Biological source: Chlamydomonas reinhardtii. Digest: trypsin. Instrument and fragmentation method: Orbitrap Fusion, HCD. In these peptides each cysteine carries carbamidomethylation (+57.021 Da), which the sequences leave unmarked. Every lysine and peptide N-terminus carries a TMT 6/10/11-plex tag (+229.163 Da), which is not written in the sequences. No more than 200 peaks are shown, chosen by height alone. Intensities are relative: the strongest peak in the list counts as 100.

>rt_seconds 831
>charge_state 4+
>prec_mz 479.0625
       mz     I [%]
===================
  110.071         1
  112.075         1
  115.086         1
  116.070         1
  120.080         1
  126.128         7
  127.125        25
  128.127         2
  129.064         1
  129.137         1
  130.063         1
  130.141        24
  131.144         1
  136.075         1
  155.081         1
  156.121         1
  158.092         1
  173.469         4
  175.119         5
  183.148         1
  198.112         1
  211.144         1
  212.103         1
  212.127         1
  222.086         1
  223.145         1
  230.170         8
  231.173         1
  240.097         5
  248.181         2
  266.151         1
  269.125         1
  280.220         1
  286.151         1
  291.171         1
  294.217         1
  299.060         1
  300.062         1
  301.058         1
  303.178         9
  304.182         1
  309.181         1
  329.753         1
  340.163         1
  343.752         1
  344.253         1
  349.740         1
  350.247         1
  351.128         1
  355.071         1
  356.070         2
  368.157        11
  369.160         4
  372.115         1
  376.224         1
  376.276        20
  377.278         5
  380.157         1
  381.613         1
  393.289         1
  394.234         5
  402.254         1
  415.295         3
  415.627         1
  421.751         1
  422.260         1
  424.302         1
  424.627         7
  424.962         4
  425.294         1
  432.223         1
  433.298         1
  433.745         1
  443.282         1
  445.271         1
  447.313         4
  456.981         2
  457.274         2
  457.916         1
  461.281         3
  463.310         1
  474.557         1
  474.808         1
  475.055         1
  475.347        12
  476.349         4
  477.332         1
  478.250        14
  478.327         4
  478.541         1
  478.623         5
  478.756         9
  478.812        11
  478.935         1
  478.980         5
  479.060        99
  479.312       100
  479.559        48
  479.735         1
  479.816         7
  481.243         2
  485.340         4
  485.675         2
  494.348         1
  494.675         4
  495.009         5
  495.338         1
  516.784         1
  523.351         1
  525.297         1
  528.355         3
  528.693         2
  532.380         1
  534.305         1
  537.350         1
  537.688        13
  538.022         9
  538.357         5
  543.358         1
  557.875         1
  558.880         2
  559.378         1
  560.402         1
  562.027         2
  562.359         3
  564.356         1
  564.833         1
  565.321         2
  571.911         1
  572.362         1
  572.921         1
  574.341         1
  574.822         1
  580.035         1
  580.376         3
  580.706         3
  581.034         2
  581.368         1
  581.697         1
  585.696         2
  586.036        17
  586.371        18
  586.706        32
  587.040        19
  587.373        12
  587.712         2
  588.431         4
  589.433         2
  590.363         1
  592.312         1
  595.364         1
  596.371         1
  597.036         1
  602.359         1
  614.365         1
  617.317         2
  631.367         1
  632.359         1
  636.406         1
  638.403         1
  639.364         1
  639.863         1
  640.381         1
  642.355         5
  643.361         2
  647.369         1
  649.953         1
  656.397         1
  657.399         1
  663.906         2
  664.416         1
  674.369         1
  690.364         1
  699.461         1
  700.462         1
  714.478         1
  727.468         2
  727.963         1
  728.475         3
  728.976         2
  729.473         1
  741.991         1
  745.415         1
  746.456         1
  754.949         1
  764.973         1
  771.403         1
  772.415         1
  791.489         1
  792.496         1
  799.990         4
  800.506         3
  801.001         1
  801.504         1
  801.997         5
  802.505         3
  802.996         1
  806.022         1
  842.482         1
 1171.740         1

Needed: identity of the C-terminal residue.
Arginine (R).

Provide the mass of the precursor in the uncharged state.
In daltons, 1912.221, from (m/z − 1.00728) × 4.

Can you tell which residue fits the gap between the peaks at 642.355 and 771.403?
The observed gap, 129.048, agrees with the residue mass of glutamate (E), 129.043.

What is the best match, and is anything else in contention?
KVVKEPLEQR
Estimated confidence: 0.90

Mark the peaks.
479.312 precursor(4+) 13C; 479.060 precursor(4+); 479.559 precursor(4+) 13C2; 127.125 reporter ion; 130.141 reporter ion; 537.688 b8(3+); 303.178 y2; 538.022 b8(3+) 13C; 230.170 whole tag; 126.128 reporter ion; 424.627 b5(3+); 175.119 y1; 495.009 b7(3+) 13C; 642.355 y5; 538.357 b8(3+) 13C2; 494.675 b7(3+); 424.962 b5(3+) 13C; 580.376 b9(3+); 580.706 b9(3+) 13C; 128.127 reporter ion; 456.981 b6(3+); 643.361 y5 13C; 663.906 y9(2+); 381.613 b4(3+); 343.752 b2(2+); 158.092 y1-NH3; 475.055 precursor-NH3(4+) 13C; 425.294 b5(3+) 13C2; 564.833 y7(2+); 294.217 b1(2+); 614.365 y8(2+); 393.289 b3(2+); 474.808 precursor-NH3(4+); 231.173 whole tag 13C; 495.338 b7(3+) 13C2; 286.151 y2-NH3; 129.137 reporter ion; 131.144 reporter ion; 432.223 y3; 344.253 b2(2+) 13C; 806.022 b8(2+); 474.557 precursor-H2O(4+); 771.403 y6; 304.182 y2 13C; 571.911 b4(2+)

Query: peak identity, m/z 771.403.
That peak, m/z 771.403, is y6: the last 6 residues (EPLEQR), charge 1+.

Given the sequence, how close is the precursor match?
+6.8 ppm, based on a calculated m/z of 479.0592.

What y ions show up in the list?
y1, y2, y3, y5, y6, y7, y8 and y9.